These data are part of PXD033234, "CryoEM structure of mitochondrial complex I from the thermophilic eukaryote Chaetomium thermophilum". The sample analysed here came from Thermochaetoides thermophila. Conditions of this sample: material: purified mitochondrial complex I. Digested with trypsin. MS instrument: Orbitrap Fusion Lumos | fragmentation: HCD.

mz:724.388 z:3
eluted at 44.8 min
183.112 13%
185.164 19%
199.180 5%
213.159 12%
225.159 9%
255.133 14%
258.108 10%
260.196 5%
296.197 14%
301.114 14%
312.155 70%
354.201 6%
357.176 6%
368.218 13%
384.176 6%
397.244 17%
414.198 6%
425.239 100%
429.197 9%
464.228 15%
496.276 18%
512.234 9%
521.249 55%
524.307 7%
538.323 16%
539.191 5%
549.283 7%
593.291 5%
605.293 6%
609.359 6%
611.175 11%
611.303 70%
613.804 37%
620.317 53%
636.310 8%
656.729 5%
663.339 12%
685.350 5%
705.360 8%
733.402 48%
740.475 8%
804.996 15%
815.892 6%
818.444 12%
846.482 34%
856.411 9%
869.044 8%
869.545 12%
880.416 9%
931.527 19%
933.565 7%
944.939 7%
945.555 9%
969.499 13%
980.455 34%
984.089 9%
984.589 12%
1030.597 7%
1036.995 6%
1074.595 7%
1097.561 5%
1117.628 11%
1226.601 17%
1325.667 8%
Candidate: DANLQAKDIQEVILVGGMTR
Confidence: almost certain, 99%
Mods: none | Monoisotopic mass: 2170.1416 Da | Intensity explained: 35% | Stretches of unproven order: D1-N3, Q5-D8, G17-R20
Explained peaks:
- b3, 301.114
- int DIQ, 357.176
- b4, 414.198
- y4, 464.228
- y5, 521.249
- b10^2, 549.283
- b11-NH3^2, 605.293
- b11^2, 613.804
- y6, 620.317
- b12^2, 663.339
- y7, 733.402
- y8, 846.482
- b8, 856.411
- y9, 945.555
- b9, 969.499
- y10, 1074.595
- b10, 1097.561
- b11, 1226.601
- b12, 1325.667